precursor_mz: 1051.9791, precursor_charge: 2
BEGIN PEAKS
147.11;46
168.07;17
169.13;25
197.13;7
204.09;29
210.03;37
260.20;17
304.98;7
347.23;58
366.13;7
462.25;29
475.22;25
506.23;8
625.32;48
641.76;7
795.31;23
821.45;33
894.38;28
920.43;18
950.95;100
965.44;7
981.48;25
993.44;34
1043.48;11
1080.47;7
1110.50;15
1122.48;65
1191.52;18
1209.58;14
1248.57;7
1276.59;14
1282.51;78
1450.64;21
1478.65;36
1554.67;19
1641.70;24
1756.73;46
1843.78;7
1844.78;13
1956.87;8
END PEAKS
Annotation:
y1 +K 147.11
y2 +L 260.20
y3 +S 347.23
y4 +D 462.25
y5 +Y 625.32
y7 +PV 821.45
y8 +C[+57.0215] 981.48
y9 +E 1110.50
y10 +V 1209.58
y15 2+ 950.95
b4 506.23
b6 +C[+57.0215]E 795.31
b7 +V 894.38
b8 +V 993.44
b9 +E 1122.48
b10 +C[+57.0215] 1282.51
b10 2+ 641.76
b12 +PV 1478.65
b13 +Y 1641.70
b14 +D 1756.73
b15 +S 1843.78
b16 +L 1956.87
a12 1450.64
precursor-NH3 2+ 1043.48
internal PV-CO 169.13
internal PV 197.13
internal YDS 366.13
internal PVYD 475.22
b15 isotope 1844.78
Peptide call: SDFRC[+57.0215]EVVEC[+57.0215]PVYDSLK
Match confidence: 99%
Modifications: carbamidomethylation on C5 and carbamidomethylation on C10 | Molecular formula: C90H139N23O31S2 | Precursor error: -0.6 ppm | Share of listed intensity explained: 83% | Backbone bonds with an ion: 12 of 16 | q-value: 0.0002 | Protein's organism: Dreissena polymorpha | Residues the ladder does not order: S1-D2, F3-R4, C5-E6, P11-V12

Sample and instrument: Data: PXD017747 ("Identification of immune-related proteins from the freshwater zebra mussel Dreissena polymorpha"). Taxon: Dreissena polymorpha. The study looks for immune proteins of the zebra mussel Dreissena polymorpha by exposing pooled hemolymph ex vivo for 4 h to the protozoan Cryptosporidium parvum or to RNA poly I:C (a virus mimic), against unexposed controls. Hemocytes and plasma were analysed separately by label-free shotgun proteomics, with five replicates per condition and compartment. Digestion: trypsin. Spectra from Q Exactive HF.